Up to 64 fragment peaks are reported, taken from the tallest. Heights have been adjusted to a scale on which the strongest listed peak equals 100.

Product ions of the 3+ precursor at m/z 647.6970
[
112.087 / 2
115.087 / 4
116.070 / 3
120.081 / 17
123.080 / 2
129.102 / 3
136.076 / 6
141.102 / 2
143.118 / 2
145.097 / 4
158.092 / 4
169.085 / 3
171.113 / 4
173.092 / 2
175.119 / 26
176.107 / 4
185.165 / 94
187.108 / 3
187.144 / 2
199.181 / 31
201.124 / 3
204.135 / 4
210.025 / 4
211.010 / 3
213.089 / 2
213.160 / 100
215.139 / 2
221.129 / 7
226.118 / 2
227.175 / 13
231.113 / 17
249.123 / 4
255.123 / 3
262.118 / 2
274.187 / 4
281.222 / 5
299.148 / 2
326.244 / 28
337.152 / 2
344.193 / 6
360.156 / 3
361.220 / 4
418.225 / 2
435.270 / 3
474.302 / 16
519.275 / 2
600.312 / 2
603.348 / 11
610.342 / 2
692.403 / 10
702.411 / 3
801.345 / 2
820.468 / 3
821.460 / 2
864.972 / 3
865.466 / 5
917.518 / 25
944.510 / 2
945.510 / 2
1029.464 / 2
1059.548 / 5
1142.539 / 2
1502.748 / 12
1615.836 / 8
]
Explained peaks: imm R-NH3 at 112.087; TA-CO internal at 145.097; y1-NH3 at 158.092; TA internal at 173.092; y1 at 175.119; a2 at 185.165; SV internal at 187.108; IT-CO internal at 187.144; LL-CO internal at 199.181; LS internal at 201.124; b2 at 213.160; IT internal at 215.139; LL internal at 227.175; y2 at 274.187; b3 at 326.244; y3-NH3 at 344.193; y3 at 361.220; y4 at 474.302; y5 at 603.348; y6 at 702.411; y15++ at 864.972; y15++ isotope at 865.466; y8 at 944.510; y8 isotope at 945.510; y9 at 1059.548; y13 at 1502.748; y14 at 1615.836
First choice: VLLITADRDQNVELSVR (firm, 99%)
Modified residues: none; Formula: C83H145N25O28; Error: +0.0 ppm; Matched intensity: 70%; Bond coverage: 11 of 16; Protein: Large ribosomal subunit protein uL4 (rplD, Q31L08); Residues: 154-170; Organism: Synechococcus elongatus; Observed mass: 1940.069 Da; Order not fixed by the main ion series: V1-L2, T5-R8, Q10-N11

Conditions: Sample origin: Synechococcus elongatus PCC 7942 = FACHB-805. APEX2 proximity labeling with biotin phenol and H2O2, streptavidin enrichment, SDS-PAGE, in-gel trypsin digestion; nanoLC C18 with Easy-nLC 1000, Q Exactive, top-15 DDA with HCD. Enzyme: trypsin. MS instrument: Q Exactive. Where isotope peaks gave a fragment's charge, it was converted to its singly charged m/z.